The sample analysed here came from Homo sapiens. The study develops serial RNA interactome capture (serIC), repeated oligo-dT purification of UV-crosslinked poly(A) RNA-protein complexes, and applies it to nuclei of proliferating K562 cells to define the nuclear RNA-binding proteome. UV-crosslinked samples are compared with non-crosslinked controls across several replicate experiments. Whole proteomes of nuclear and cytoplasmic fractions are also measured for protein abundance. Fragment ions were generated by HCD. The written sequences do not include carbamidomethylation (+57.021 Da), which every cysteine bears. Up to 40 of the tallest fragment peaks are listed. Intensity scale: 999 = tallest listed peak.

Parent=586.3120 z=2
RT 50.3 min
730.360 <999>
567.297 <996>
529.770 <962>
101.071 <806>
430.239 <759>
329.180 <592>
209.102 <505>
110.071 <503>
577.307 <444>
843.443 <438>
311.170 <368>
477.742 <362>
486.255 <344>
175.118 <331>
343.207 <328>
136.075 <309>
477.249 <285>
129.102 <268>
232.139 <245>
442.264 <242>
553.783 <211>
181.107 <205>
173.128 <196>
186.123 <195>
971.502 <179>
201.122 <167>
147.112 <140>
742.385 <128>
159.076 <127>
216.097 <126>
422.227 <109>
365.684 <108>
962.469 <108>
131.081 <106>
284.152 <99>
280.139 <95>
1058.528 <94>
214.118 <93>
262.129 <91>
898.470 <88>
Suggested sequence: LSQLYHSPAR (99%)
Modifications: none; Monoisotopic mass: 1170.6146 Da; Error: -4.4 ppm; Backbone bonds with an ion: 8 of 9; Organism: Homo sapiens; Order taken from the database: P8-A9
Matched peaks:
730.360 <999> <y6>
567.297 <996> <y5>
529.770 <962> <y9^2+>
101.071 <806> <imm. Q>
430.239 <759> <y4>
329.180 <592> <b3>
209.102 <505> <n/a>
110.071 <503> <imm. H>
577.307 <444> <precursor-18^2+>
843.443 <438> <y7>
311.170 <368> <b3-18>
477.742 <362> <y8-17^2+>
486.255 <344> <y8^2+>
175.118 <331> <y1>
343.207 <328> <y3>
136.075 <309> <imm. Y>
477.249 <285> <y8-18^2+>
129.102 <268> <n/a>
232.139 <245> <n/a>
442.264 <242> <b4>
553.783 <211> <n/a>
181.107 <205> <n/a>
173.128 <196> <a2>
186.123 <195> <n/a>
971.502 <179> <y8>
201.122 <167> <b2>
147.112 <140> <n/a>
742.385 <128> <b6>
159.076 <127> <n/a>
216.097 <126> <int SQ>
422.227 <109> <y7^2+>
365.684 <108> <y6^2+>
962.469 <108> <n/a>
131.081 <106> <n/a>
284.152 <99> <y5^2+>
280.139 <95> <n/a>
1058.528 <94> <y9>
214.118 <93> <n/a>
262.129 <91> <n/a>
898.470 <88> <n/a>